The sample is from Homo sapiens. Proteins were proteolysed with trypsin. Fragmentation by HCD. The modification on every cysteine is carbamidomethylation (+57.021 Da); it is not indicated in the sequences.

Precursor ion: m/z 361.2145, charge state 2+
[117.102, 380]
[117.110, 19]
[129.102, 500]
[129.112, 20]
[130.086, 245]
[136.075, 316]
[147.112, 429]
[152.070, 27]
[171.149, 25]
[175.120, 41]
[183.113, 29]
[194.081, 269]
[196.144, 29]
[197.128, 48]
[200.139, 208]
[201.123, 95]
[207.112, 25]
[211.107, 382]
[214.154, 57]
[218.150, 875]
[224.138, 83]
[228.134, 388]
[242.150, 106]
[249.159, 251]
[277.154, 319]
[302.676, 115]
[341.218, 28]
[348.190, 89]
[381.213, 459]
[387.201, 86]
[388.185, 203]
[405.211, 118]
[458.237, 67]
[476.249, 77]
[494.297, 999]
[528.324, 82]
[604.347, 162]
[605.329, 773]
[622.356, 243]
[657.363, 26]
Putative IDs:
* VQLYAK	0.99
Mods: none
Precursor error: -3.6 ppm
Matched intensity: 80%
Bonds covered: 5 of 5
Source protein: Prefoldin subunit 4 (PFDN4, Q9NQP4)
Protein positions: 117-122
Residues the ladder does not order: none
Labelled peaks: 494.297 y(4); 218.150 y(2); 605.329 y(5)-NH3; 129.102 y(1)-H2O; 381.213 y(3); 147.112 y(1); 228.134 b(2); 211.107 b(2)-NH3; 277.154 internal LY; 136.075 Imm-Y; 249.159 internal LY-CO; 130.086 y(1)-NH3; 622.356 y(5); 200.139 a(2); 405.211 internal QLY; 242.150 internal QL; 201.123 y(2)-NH3; 348.190 internal LYA; 476.249 internal QLYA; 214.154 internal QL-CO; 341.218 b(3)